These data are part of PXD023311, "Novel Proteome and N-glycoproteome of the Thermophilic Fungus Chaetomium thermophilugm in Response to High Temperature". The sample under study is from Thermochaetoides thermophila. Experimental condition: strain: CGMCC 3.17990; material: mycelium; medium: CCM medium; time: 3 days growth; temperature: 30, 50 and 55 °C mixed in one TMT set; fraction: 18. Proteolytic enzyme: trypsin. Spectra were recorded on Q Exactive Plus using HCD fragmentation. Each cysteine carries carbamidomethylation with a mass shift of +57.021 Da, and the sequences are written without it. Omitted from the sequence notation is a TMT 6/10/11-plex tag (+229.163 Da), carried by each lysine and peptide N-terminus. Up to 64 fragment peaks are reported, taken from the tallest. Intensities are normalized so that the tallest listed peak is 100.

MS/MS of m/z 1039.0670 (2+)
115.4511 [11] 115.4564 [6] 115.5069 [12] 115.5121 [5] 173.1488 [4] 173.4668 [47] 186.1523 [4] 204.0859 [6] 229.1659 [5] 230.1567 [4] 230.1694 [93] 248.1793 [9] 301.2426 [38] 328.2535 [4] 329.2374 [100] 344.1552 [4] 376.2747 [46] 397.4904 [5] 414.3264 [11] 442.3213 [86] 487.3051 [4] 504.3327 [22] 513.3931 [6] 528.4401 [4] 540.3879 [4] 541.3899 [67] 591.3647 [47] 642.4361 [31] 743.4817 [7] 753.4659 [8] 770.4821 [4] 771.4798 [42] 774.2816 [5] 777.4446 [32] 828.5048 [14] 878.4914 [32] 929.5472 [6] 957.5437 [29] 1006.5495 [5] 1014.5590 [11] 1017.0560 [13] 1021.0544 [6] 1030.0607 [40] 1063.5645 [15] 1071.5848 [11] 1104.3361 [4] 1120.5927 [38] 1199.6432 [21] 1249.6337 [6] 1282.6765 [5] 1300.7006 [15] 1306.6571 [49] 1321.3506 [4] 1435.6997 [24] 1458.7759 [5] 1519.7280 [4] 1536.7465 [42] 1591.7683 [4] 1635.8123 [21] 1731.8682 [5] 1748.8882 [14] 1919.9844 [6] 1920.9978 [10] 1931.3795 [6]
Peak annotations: y1 +K at 376.27, y2 +Q at 504.33, y3 +S at 591.36, y4 +W at 777.44, y5 +T at 878.49, y6 +Q at 1006.55, y7 +G at 1063.56, y8 +G at 1120.59, y9 +E at 1249.63, y10 +G at 1306.66, y11 +E at 1435.70, y12 +T at 1536.75, y13 +V at 1635.81, y14 +I at 1748.89, b1 +V at 329.24, b2 +I at 442.32, b3 +V at 541.39, b4 +T at 642.44, b5 +E at 771.48, b6 +G at 828.50, b7 +E at 957.54, b8 +G at 1014.56, b9 +G at 1071.58, b10 +Q at 1199.64, b11 +T at 1300.70, y2-NH3 at 487.31, y12-NH3 at 1519.73, y14-NH3 at 1731.87, b5-H2O at 753.47, b11-H2O at 1282.68, a1 at 301.24, a2 at 414.33, a3 at 513.39, a5 at 743.48, a7 at 929.55, p-H2O²⁺ at 1030.06, internal-GGQT at 344.16, whole tag at 230.17
Proposed peptide: VIVTEGEGGQTWSQK
ID confidence: confident, 99%
Mods: only the fixed ones
Calculated mass: 2076.1257 Da
Precursor mass error: -3.0 ppm
Backbone bonds with an ion: 14 of 14
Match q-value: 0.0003
Source protein: Homoaconitase, mitochondrial (CTHT_0069590, G0SHD0)
Position in protein: 750-764
Organism: Chaetomium thermophilum
Measured neutral mass: 2076.119 Da